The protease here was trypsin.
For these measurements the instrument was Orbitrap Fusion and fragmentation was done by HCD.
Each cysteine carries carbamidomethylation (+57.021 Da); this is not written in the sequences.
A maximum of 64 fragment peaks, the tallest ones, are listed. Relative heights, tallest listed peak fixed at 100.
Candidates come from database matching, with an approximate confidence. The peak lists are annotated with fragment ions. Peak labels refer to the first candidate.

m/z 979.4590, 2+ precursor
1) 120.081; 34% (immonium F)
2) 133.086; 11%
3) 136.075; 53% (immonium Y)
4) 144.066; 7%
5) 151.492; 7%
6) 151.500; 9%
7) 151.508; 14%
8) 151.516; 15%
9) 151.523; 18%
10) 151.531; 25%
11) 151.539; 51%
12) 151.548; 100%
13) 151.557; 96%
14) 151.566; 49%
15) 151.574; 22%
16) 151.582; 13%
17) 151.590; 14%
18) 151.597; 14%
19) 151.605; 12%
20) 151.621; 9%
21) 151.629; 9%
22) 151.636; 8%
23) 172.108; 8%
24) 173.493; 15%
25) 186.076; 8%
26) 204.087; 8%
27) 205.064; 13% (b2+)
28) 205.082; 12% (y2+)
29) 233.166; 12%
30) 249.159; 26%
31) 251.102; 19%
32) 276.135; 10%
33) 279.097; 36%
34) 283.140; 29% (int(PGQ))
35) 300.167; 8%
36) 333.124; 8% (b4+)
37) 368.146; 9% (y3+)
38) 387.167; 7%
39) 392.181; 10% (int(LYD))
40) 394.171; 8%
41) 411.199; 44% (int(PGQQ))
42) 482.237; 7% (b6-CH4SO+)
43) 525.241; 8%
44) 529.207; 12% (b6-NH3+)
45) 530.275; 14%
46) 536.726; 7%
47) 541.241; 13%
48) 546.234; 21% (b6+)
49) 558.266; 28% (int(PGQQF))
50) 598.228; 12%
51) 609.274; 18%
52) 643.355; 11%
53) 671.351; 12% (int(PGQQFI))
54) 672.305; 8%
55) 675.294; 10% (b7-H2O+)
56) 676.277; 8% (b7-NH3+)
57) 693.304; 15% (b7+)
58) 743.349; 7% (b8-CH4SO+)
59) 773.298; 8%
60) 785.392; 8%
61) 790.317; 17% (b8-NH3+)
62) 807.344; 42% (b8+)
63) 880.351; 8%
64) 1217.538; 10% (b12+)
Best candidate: M[Oxidation]GAGNVFNPGQQFILYDA (good, 90%)
Mods: oxidation on M1 | Molecular formula: C88H128N22O27S | Matched intensity: 34% | Backbone bonds with an ion: 8 of 17 | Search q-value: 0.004 | Residues whose order the peaks leave open: M1-G2, A3-G4, N5-V6, P9-Q12, F13-L15, D17-A18